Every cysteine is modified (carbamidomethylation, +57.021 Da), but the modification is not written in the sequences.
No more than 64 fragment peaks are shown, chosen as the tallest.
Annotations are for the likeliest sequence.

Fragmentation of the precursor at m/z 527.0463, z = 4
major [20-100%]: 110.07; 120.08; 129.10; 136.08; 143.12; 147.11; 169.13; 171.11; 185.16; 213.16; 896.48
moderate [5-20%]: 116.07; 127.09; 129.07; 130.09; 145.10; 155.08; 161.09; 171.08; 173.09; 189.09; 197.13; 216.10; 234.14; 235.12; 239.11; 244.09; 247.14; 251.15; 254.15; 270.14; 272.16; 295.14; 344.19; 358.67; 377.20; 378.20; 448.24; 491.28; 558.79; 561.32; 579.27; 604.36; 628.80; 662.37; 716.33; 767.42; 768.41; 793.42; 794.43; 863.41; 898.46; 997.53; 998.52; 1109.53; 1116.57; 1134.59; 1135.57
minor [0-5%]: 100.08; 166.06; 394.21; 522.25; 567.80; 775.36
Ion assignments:
y1 147.11
y3 377.20
y4 448.24
y5 561.32
y6 662.37
y8 896.48
y9 997.53
y10 1134.59
y10(2+) 567.80
b2 213.16
y1-H2O 129.10
y1-NH3 130.09
y2-H2O 272.16
y10-H2O 1116.57
y10-H2O(2+) 558.79
a2 185.16
internal VA-CO 143.12
internal AT-CO 145.10
internal AT-H2O 155.08
internal TS-CO 161.09
internal TS-H2O 171.08
internal VA 171.11
internal AT 173.09
internal TS 189.09
internal PH 235.12
internal HT 239.11
internal IH 251.15
immonium H 110.07
Possible identities:
1. VIVATSSSLIHTPHTLASE(+14.02)K (low, 40%)
2. something else (low, 60%)

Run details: The sample is from Neurospora crassa. The sample: strain: FGSC 2489; genotype: wild type; medium: Vogel's salts, pre-grown on 2% sucrose; treatment: glucomannodextrins; dose: 2 mM; time: 2 minute. Proteolysis: trypsin. Instrument: Q Exactive.